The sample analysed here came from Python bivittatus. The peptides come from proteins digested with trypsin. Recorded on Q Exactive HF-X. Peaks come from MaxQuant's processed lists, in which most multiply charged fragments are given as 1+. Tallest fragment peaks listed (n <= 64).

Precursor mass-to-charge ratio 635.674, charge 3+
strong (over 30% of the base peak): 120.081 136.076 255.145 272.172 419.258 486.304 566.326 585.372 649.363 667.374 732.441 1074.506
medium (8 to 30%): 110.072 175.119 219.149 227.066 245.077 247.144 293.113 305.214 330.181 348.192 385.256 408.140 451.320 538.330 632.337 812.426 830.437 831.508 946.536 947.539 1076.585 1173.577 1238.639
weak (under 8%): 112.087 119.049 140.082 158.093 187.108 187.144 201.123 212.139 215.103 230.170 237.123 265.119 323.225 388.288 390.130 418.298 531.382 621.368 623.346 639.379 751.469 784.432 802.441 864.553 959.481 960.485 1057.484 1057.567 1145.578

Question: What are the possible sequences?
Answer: {"[+304.2071]-NFTYEDVFVTIPR": "99%"}

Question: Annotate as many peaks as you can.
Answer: imm. R-17 at 112.087 | imm. F at 120.081 | imm. Y at 136.076 | y1-17 at 158.093 | y1 at 175.119 | int. DV-28 at 187.108 | int. VT at 201.123 | int. DV at 215.103 | int. VF-28 at 219.149 | int. ED-18 at 227.066 | int. TY-28 at 237.123 | int. ED at 245.077 | int. VF at 247.144 | y2-17 at 255.145 | int. TY at 265.119 | y2 at 272.172 | int. YE at 293.113 | intact tag at 305.214 | int. FVT-18 at 330.181 | int. FVT at 348.192 | y3 at 385.256 | int. YED-18 at 390.130 | int. YED at 408.140 | b1 at 419.258 | y4 at 486.304 | a2 at 538.330 | b2 at 566.326 | y5 at 585.372 | a3 at 639.379 | b3-18 at 649.363 | b3 at 667.374 | y6 at 732.441 | a4 at 802.441 | b4-18 at 812.426 | b4 at 830.437 | y7 at 831.508 | y8 at 946.536 | b5 at 959.481 | b6-17 at 1057.484 | y9-18 at 1057.567 | b6 at 1074.506 | a7 at 1145.578 | b7 at 1173.577 | y10 at 1238.639

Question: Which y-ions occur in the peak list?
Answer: y1, y2, y3, y4, y5, y6, y7, y8 and y10.